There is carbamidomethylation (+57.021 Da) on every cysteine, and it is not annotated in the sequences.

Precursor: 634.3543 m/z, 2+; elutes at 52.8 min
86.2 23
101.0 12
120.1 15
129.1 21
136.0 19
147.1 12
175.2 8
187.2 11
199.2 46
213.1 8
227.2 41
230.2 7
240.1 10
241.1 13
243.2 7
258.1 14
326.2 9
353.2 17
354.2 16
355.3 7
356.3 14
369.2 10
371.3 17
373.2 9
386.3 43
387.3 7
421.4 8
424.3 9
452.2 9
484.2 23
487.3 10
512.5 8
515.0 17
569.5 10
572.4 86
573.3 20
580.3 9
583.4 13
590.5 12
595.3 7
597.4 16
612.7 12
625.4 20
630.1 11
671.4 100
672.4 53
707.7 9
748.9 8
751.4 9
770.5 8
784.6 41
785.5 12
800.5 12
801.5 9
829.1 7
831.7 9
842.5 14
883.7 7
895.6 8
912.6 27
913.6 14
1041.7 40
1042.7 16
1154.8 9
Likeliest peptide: LLEQIVGEPNR (almost certain)
Molecular formula: C55H94N16O18
Error: +0.7 ppm
Share of listed intensity explained: 59%
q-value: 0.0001
From protein: Tola protein (TGME49_231840, A0A125YG78)
Location: 642-652
Protein's organism: Toxoplasma gondii
Residues the ladder does not order: G7-E8, P9-N10
Identified fragments: 175.2 = y1, 199.2 = a2, 227.2 = b2, 356.3 = b3, 369.2 = y3-NH3, 386.3 = y3, 387.3 = y3 13C, 484.2 = b4, 512.5 = y9-H2O^2+, 572.4 = y5, 573.3 = y5 13C, 597.4 = b5, 625.4 = parent-H2O^2+, 671.4 = y6, 672.4 = y6 13C, 784.6 = y7, 785.5 = y7 13C, 895.6 = y8-NH3, 912.6 = y8, 913.6 = y8 13C, 1041.7 = y9, 1042.7 = y9 13C, 1154.8 = y10

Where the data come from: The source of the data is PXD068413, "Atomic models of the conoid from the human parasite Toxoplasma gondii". The sample was taken from Toxoplasma gondii. The digest was prepared with trypsin. Recorded on Orbitrap Eclipse. MS2 resolution: low (0.5 m/z tolerance).